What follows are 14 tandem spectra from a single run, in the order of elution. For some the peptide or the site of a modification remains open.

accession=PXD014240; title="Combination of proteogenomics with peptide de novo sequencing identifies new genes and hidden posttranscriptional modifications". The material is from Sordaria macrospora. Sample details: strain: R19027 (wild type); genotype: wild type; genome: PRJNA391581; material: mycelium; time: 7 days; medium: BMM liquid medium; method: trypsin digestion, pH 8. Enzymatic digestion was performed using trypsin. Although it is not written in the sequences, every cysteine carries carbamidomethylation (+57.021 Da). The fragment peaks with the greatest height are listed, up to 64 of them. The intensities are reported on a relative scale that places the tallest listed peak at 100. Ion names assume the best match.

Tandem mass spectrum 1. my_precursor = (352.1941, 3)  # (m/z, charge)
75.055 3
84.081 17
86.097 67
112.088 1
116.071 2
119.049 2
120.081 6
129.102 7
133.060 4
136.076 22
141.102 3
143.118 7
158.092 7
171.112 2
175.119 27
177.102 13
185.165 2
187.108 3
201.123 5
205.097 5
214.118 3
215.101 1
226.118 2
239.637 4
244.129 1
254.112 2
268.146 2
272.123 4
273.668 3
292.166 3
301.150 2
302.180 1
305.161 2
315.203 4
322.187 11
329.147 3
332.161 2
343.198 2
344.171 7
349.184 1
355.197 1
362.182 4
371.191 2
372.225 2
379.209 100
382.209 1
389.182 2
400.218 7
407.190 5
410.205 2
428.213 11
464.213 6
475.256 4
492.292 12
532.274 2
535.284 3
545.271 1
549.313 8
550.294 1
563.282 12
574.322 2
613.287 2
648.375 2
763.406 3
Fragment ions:
- immonium L/I, 86.097
- y1, 175.119
- immonium Y, 136.076
- immonium K-NH3, 84.081
- b5, 563.282
- y4, 492.292
- y2, 322.187
- y1-NH3, 158.092
- immonium F, 120.081
- a5, 535.284
- internal AEGL, 371.191
- y2-NH3, 305.161
- b5-H2O, 545.271
- immonium R-NH3, 112.088
Peptide call: KAYAEGLFR
Reliability: 0.65
Other contenders: KAYAELGFR (prob. 0.25)
Two adjacent residues could be the other way round.

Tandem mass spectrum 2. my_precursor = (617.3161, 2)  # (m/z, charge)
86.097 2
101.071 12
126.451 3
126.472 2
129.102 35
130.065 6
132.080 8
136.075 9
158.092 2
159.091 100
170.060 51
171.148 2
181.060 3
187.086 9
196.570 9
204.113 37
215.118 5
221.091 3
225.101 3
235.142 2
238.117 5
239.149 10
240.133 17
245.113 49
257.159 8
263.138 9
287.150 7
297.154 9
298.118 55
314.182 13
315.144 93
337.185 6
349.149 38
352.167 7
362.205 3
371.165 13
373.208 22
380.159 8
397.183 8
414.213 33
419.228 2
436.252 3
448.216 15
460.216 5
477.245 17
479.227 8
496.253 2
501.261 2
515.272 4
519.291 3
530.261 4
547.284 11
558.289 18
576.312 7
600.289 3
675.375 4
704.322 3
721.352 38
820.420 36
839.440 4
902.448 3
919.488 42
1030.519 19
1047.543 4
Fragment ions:
- immonium W, 159.091
- b2, 315.144
- b2-NH3, 298.118
- y2, 245.113
- y8, 919.488
- internal YGQ, 349.149
- y6, 721.352
- y7, 820.420
- b3, 414.213
- y3, 373.208
- y9-NH3, 1030.519
- y5, 558.289
- internal YGQK, 477.245
- internal VYGQ, 448.216
- internal GQK, 314.182
- immonium Q, 101.071
- immonium Y, 136.075
- internal VY, 263.138
- b3-NH3, 397.183
- internal QK, 257.159
- a2, 287.150
- y9-H2O^2+, 515.272
- y9, 1047.543
- y6-NH3, 704.322
- internal VVY, 362.205
- internal YG, 221.091
- internal VY-CO, 235.142
- b4-NH3, 496.253
- internal VVYG, 419.228
- y4, 501.261
Peptide call: WQVVYGQKPE
Reliability: 0.99
Other contenders: none found

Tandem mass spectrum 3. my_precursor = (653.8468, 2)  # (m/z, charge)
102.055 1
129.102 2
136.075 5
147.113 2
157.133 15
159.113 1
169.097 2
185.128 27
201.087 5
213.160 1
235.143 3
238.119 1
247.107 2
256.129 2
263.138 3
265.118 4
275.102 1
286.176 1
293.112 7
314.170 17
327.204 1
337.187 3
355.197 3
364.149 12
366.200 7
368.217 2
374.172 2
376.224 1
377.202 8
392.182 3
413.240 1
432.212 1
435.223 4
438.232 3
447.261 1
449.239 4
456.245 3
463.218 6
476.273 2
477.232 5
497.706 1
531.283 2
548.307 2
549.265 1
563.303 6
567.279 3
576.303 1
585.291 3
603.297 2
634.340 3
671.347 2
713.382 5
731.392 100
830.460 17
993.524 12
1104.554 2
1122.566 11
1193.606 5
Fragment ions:
- y7, 731.392
- b2, 185.128
- y8, 830.460
- b3, 314.170
- a2, 157.133
- internal AEY, 364.149
- y9, 993.524
- y10, 1122.566
- y3, 377.202
- internal EY, 293.112
- y7^2+, 366.200
- internal AEYV, 463.218
- y5, 563.303
- y11, 1193.606
- b4, 477.232
- y7-H2O, 713.382
- immonium Y, 136.075
- internal AE, 201.087
- a4, 449.239
- internal EY-CO, 265.118
- internal PASVTE, 585.291
- y6, 634.340
- internal VPAS, 355.197
- internal EYV, 392.182
- internal YV-CO, 235.143
- internal PASVT, 456.245
- internal YV, 263.138
- a5, 548.307
- internal PAS, 256.129
- y4, 476.273
- y1-H2O, 129.102
- y10-H2O, 1104.554
- y1, 147.113
- internal PA, 169.097
- internal EYV-H2O, 374.172
- immonium E, 102.055
- internal PAS-H2O, 238.119
- a3, 286.176
- b5, 576.303
- internal EY-H2O, 275.102
Peptide call: IAEYVPASVTEK
Reliability: 0.99
Other contenders: none found

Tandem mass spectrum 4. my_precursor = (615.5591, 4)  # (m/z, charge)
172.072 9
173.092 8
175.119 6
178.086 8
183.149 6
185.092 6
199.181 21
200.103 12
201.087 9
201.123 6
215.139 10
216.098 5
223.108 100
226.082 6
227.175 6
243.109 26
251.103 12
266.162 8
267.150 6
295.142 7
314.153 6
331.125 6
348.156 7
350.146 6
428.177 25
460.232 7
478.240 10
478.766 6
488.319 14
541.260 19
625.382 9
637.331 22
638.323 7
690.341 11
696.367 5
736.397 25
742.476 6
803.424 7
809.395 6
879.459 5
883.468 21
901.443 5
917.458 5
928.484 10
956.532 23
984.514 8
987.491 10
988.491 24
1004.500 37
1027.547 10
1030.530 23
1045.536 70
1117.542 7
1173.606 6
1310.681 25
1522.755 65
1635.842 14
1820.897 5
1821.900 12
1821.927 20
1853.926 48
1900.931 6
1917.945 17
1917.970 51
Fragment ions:
- a2, 223.108
- y10, 1045.536
- y14, 1522.755
- y17, 1853.926
- internal NGA, 243.109
- y12, 1310.681
- y15, 1635.842
- b2, 251.103
- internal PDHK, 478.240
- y5^2+, 266.162
- y2-NH3, 201.123
- internal PDH, 350.146
Peptide call: SYNGAISMLPDHKPCGTVLEAAK
Reliability: 0.65
Other contenders: YDYVFDLNAKAQFFVGQAAYK as its M+1 isotope (prob. 0.15)
More than one sequence is compatible with the scan.

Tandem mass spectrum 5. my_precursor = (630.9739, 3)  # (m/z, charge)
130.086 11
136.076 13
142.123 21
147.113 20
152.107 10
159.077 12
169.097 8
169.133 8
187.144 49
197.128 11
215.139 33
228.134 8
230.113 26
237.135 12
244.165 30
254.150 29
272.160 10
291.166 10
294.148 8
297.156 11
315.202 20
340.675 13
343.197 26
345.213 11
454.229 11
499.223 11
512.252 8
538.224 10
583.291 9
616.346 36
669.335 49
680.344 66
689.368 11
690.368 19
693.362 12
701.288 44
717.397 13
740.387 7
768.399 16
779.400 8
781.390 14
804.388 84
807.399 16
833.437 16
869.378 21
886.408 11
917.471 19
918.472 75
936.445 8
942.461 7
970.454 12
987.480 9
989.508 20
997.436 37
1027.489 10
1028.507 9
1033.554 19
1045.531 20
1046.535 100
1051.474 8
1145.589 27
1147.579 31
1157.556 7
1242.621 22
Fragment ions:
- y6, 680.344
- b6, 701.288
- b9, 997.436
- y6-CH4SO, 616.346
- b8, 869.378
- y1, 147.113
- y7, 781.390
- immonium Y, 136.076
- y6^2+, 340.675
- y7-CH4SO, 717.397
- internal PAQ, 297.156
- b9^2+, 499.223
- y1-NH3, 130.086
- b5, 538.224
- y5, 583.291
- y4, 512.252
- y2, 294.148
Peptide call: VDGHEYPAQLTPAFAM(+15.99)K
Reliability: 0.99
Other contenders: none found
Looks chimeric with: LTGALNGWTTPK/2 at m/z 629.84, with b2 215.139, y2 244.165, b3 272.160, b4 343.197, y3 345.213, y11 1145.589

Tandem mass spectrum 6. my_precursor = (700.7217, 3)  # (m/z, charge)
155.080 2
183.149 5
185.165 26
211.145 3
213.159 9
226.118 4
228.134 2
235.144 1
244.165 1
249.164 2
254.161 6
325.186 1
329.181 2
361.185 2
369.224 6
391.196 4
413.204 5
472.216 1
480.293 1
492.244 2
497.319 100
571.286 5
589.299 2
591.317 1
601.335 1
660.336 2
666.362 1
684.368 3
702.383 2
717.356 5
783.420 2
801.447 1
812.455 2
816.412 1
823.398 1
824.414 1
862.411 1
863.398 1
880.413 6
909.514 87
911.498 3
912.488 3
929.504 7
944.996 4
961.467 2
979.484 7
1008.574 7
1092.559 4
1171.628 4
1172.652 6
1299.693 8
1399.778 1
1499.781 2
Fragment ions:
- y4, 497.319
- y8, 909.514
- a2, 185.165
- b2, 213.159
- y11, 1299.693
- y9, 1008.574
- b9, 929.504
- internal PR, 254.161
- internal PLSD, 413.204
- internal PL-CO, 183.149
- y10, 1171.628
- internal GPA, 226.118
- internal VQY, 391.196
- b10, 1092.559
- b9-H2O, 911.498
- b9-NH3, 912.488
- internal PL, 211.145
- b7-H2O, 684.368
- internal TVQ, 329.181
- internal YTVQ, 492.244
- y4^2+, 249.164
- b7, 702.383
- internal GP, 155.080
- y7, 812.455
- internal PAYTVQ, 660.336
- internal VQ, 228.134
- b8, 801.447
- b6, 601.335
- internal VGPA, 325.186
- y4-NH3, 480.293
- y2, 244.165
Peptide call: IVGPAYTVQYVPLSDPRPK
Reliability: 0.99
Other contenders: none found

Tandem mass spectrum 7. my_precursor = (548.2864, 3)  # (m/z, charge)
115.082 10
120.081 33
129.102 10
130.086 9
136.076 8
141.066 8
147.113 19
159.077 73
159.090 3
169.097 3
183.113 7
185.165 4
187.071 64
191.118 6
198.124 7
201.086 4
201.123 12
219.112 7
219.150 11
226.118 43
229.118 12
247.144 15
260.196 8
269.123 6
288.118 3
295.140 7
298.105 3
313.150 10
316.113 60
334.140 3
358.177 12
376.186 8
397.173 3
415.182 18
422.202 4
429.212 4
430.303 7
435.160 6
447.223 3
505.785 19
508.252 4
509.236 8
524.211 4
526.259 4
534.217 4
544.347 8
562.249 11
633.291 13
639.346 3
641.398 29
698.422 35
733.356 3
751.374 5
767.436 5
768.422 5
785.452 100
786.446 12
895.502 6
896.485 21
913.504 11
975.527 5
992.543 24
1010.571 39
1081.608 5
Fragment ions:
- y8, 785.452
- a2, 159.077
- b2, 187.071
- b3, 316.113
- internal PQ, 226.118
- y10, 1010.571
- y7, 698.422
- immonium F, 120.081
- y6, 641.398
- y10-H2O, 992.543
- y9-NH3, 896.485
- y1, 147.113
- y10^2+, 505.785
- b4, 415.182
- internal VF, 247.144
- b6, 633.291
- internal EV, 229.118
- internal EV-CO, 201.123
- internal EVF-H2O, 358.177
- y9, 913.504
- b5, 562.249
- internal VF-CO, 219.150
- internal PQS, 313.150
- y1-H2O, 129.102
- y1-NH3, 130.086
- y5, 544.347
- y2, 260.196
- internal EVF, 376.186
- y4, 430.303
- internal PQ-CO, 198.124
- internal PQS-H2O, 295.140
- internal FA, 219.112
- internal FA-CO, 191.118
- y9-H2O, 895.502
- internal GPN, 269.123
- y8-NH3, 768.422
- y11, 1081.608
- y8-H2O, 767.436
- internal AE, 201.086
- internal AEVF, 447.223
- b3-H2O, 298.105
- a3, 288.118
- b4-H2O, 397.173
- internal AP, 169.097
Peptide call: DAEVFAPQSGPNGLIK
Reliability: 0.99
Other contenders: none found

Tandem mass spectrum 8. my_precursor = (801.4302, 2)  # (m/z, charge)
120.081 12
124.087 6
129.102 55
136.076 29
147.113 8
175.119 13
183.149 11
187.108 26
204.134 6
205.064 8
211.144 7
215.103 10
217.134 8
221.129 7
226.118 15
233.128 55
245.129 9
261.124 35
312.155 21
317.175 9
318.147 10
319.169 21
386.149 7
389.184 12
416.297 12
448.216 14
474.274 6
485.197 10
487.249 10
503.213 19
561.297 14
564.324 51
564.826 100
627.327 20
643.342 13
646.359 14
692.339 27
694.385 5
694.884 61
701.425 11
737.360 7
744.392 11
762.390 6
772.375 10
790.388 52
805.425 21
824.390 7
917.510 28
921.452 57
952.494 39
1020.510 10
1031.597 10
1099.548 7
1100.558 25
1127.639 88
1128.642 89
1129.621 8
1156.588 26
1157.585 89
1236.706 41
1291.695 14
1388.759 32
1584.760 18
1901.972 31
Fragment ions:
- y10 M+1, 1128.642
- y10, 1127.639
- y10^2+, 564.324
- immonium Y, 136.076
- y8, 917.510
- a2, 187.108
- b3, 312.155
- y1, 175.119
- y3, 416.297
- y6, 701.425
- a7, 744.392
- b2, 215.103
- b7, 772.375
- y12^2+, 694.385
Peptide call: DVPYPLSEAVDKLR
Reliability: 0.99
Other contenders: none found
Looks chimeric with: DSDKGFFLMIEGSR/2 at m/z 801.38, with y4 448.216, b5 503.213, y5 561.297, y6 692.339, y7 805.425, y8 952.494, y10 1156.588

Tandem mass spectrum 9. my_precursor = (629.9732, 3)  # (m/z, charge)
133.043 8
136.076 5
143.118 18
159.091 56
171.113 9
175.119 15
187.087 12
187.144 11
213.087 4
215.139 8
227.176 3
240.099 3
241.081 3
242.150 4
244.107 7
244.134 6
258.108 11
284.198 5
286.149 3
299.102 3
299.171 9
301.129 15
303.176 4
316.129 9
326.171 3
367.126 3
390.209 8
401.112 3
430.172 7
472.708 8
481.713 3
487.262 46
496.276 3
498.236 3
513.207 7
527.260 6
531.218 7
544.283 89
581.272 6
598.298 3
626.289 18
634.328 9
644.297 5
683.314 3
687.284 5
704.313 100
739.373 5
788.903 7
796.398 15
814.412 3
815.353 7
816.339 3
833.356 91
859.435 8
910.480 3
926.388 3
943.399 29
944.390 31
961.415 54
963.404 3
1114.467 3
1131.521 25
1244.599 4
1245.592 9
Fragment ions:
- y6, 704.313
- y7, 833.356
- y5, 544.283
- immonium W, 159.091
- y8, 961.415
- y4, 487.262
- y8-NH3, 944.390
- y8-H2O, 943.399
- y10, 1131.521
- internal LG-CO, 143.118
- b6-H2O, 626.289
- b3, 301.129
- y1, 175.119
- b8-H2O, 796.398
- internal QE, 258.108
- internal TI-CO, 187.144
- internal LG, 171.113
- internal GIQ, 299.171
- internal WE, 316.129
- y3, 390.209
- immonium C(cam), 133.043
- internal TI, 215.139
- y7-H2O, 815.353
- b5-H2O, 513.207
- b5, 531.218
- internal GW, 244.107
- b4, 430.172
- y5-NH3, 527.260
- y4^2+, 244.134
- b6, 644.297
- internal ILG, 284.198
- b7-H2O, 739.373
- y6-NH3, 687.284
- internal IQ, 242.150
- y2, 303.176
- y11, 1244.599
- internal IL, 227.176
- internal QE-H2O, 240.099
- y2-NH3, 286.149
- b8, 814.412
Peptide call: GGWETILGIQECGPSQR
Reliability: 0.99
Other contenders: none found

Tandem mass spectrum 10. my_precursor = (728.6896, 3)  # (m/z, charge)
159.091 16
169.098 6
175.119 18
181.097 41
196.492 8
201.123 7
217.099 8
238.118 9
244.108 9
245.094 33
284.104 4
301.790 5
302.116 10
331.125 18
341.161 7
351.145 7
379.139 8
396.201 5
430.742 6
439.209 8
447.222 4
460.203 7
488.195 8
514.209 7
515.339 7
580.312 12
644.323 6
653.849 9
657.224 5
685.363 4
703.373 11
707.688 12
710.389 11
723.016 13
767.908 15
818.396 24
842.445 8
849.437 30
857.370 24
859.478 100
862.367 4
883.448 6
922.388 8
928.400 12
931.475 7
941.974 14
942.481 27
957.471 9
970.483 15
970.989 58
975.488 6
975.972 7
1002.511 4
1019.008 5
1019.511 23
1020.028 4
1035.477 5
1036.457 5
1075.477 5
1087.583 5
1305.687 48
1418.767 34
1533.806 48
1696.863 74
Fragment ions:
- y8, 859.478
- y15, 1696.863
- y12, 1305.687
- y14, 1533.806
- b2-CH4SO, 181.097
- y13, 1418.767
- b2, 245.094
- y16^2+ M+1, 942.481
- y1, 175.119
- internal DGSA, 331.125
- immonium W, 159.091
- y17^2+, 970.483
- y16^2+, 941.974
- prec-NH3^3+, 723.016
- b3, 302.116
- b3-CH4SO, 238.118
- internal GW, 244.108
- y9-NH3, 957.471
- a2, 217.099
- y8-NH3, 842.445
- b4, 488.195
- internal PGW, 341.161
- y4, 515.339
- a4, 460.203
- y10, 1087.583
- y18^2+, 1019.008
- b3-H2O, 284.104
- internal DIFA, 447.222
Peptide call: M(+15.99)PGWYDIFAIDGSAEALRR
Reliability: 0.99
Other contenders: none found

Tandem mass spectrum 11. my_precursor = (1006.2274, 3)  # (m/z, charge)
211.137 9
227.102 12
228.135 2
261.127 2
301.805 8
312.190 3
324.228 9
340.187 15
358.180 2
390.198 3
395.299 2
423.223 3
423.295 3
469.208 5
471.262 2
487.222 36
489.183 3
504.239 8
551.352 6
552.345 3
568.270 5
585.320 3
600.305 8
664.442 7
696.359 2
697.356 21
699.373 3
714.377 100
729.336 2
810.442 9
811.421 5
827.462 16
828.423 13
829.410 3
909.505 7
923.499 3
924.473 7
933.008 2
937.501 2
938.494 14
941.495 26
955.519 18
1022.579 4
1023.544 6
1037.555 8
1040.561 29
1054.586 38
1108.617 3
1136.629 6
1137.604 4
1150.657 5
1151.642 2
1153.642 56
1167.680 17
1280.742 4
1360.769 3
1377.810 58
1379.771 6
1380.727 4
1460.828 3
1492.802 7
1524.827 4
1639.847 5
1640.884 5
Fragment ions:
- b6, 714.377
- y12, 1377.810
- b10, 1153.642
- y9, 1054.586
- y4-NH3, 487.222
- b9, 1040.561
- b8, 941.495
- y6-NH3, 697.356
- y8, 955.519
- y10, 1167.680
- y7, 827.462
- internal LPE, 340.187
- y8-NH3, 938.494
- b7, 828.423
- internal PE, 227.102
- y7-NH3, 810.442
- internal PLL, 324.228
- y9-NH3, 1037.555
- y4, 504.239
- y5-NH3, 600.305
- internal PLLVQI, 664.442
- b8-NH3, 924.473
- b13, 1492.802
- b9-NH3, 1023.544
- internal PLLVQ, 551.352
- b10-NH3, 1136.629
- y10-NH3, 1150.657
- b14, 1639.847
- internal PINNE, 568.270
- b14-H2O^2+, 811.421
- y13, 1524.827
- y11, 1280.742
- b18-H2O^2+, 1022.579
- b5, 585.320
- y12-NH3, 1360.769
- y3, 390.198
- internal IVLP, 423.295
- b8-H2O, 923.499
- y8-H2O, 937.501
- internal IM(+15.99), 261.127
- b6-H2O, 696.359
- internal NI, 228.135
- internal IM(+15.99)PL, 471.262
- internal IM(+15.99)P, 358.180
Peptide call: LVDKEENIVLPEIM(+15.99)PLLVQIPINNEK
Reliability: 0.99
Other contenders: none found

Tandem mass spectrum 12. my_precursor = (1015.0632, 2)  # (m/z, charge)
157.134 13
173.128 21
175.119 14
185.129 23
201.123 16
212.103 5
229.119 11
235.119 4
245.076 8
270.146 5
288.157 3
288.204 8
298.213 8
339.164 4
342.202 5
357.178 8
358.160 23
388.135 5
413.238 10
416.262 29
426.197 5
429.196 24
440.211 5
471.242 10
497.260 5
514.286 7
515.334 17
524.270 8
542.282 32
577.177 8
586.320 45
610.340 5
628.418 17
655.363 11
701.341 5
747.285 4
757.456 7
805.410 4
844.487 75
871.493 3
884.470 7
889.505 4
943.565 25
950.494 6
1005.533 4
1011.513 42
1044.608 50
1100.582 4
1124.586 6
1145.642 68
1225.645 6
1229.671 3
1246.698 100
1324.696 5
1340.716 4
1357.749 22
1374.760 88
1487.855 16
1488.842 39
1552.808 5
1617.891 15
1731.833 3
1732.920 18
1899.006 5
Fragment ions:
- y11, 1246.698
- y12, 1374.760
- y7, 844.487
- y10, 1145.642
- y9, 1044.608
- b5, 542.282
- y3, 416.262
- y8, 943.565
- b2, 185.129
- internal LDE, 358.160
- y12-NH3, 1357.749
- internal TV-CO, 173.128
- y5, 628.418
- y4, 515.334
- internal TV, 201.123
- y13, 1487.855
- y1, 175.119
- a2, 157.134
- b6, 655.363
- internal LD, 229.119
- internal LLDE, 471.242
- b4, 413.238
- internal DE, 245.076
- b5-H2O, 524.270
- b3, 298.213
- y2, 288.204
- b8, 884.470
- y6, 757.456
- y9-NH3^2+, 514.286
- internal LLD, 342.202
- internal TVS-H2O, 270.146
- internal TVS, 288.157
- y11-NH3, 1229.671
Peptide call: ALLDELQTTTVSELVQLR
Reliability: 0.99
Other contenders: none found

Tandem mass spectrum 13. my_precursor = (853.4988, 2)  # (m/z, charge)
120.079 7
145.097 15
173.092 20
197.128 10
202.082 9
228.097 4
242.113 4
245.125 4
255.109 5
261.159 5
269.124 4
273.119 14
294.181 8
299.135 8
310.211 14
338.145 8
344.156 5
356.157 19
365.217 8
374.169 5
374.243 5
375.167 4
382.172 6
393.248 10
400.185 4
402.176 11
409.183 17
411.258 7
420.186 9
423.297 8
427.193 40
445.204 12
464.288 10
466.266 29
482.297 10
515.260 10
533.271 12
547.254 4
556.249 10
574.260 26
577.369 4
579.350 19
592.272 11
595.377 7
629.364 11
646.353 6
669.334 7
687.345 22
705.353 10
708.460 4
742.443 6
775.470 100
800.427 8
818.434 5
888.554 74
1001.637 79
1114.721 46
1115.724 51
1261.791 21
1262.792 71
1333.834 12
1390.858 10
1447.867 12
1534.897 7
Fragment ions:
- y7, 775.470
- y9, 1001.637
- y8, 888.554
- y10 M+1, 1115.724
- y10, 1114.721
- b6-H2O, 427.193
- y4, 466.266
- b7-H2O, 574.260
- b8-H2O, 687.345
- y11, 1261.791
- b2, 173.092
- b5-H2O, 356.157
- y5, 579.350
- a2, 145.097
- internal ASGG, 273.119
- internal LPV, 310.211
- b6, 445.204
- internal PVITAF, 629.364
- b7, 592.272
- b8, 705.353
- internal PV, 197.128
- internal PVITA, 482.297
- internal SGG, 202.082
- b4-H2O, 299.135
- y3, 365.217
- b9-H2O, 800.427
- internal ILPV, 423.297
- y2, 294.181
- internal PVIT, 411.258
- immonium F, 120.079
- b9, 818.434
- internal FLI, 374.243
- b5, 374.169
- internal FL, 261.159
- b3-H2O, 242.113
Peptide call: TASGGAFLILPVITAFK
Reliability: 0.99
Other contenders: none found

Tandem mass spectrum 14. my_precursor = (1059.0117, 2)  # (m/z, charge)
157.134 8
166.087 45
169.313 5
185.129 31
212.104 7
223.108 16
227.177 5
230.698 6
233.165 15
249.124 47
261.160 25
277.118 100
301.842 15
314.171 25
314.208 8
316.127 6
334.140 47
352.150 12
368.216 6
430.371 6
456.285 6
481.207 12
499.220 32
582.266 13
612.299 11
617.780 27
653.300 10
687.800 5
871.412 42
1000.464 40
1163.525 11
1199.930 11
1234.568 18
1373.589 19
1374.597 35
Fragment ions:
- internal FE, 277.118
- y3-H2O, 334.140
- internal FE-CO, 249.124
- y1, 166.087
- b9, 871.412
- b10, 1000.464
- y4, 499.220
- b2, 185.129
- internal IF, 261.160
- b3, 314.171
- b12, 1234.568
- y2, 223.108
- internal IF-CO, 233.165
- y3, 352.150
- y4-H2O, 481.207
- y5, 612.299
- b11, 1163.525
- a2, 157.134
- internal SLI, 314.208
- internal LI, 227.177
Peptide call: ALEATDGNVEYAASLIFEGF
Reliability: 0.99
Other contenders: none found